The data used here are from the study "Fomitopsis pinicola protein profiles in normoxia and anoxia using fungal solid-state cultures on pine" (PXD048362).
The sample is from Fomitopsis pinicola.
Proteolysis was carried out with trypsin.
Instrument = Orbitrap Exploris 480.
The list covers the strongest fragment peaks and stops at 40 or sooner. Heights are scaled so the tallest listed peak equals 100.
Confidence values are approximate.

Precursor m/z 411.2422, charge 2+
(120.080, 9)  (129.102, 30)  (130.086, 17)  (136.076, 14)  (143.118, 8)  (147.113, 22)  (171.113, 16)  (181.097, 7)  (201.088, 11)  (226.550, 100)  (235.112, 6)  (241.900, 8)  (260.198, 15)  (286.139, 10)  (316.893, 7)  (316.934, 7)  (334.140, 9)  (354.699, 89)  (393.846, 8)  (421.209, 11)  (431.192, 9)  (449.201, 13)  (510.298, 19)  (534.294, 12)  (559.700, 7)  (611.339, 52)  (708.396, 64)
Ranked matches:
  IPTSYLK: confident
PTMs: none; Monoisotopic mass: 820.4695 Da; Mass error: +0.5 ppm; Bond coverage: 5 of 6; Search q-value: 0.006; Neutral mass: 820.470 Da
Fragment assignments: 129.10 (y1-H2O) | 130.09 (y1-NH3) | 136.08 (Imm-Y) | 147.11 (y1) | 260.20 (y2) | 286.14 (int PTS) | 354.70 (y6++) | 510.30 (y4) | 611.34 (y5) | 708.40 (y6)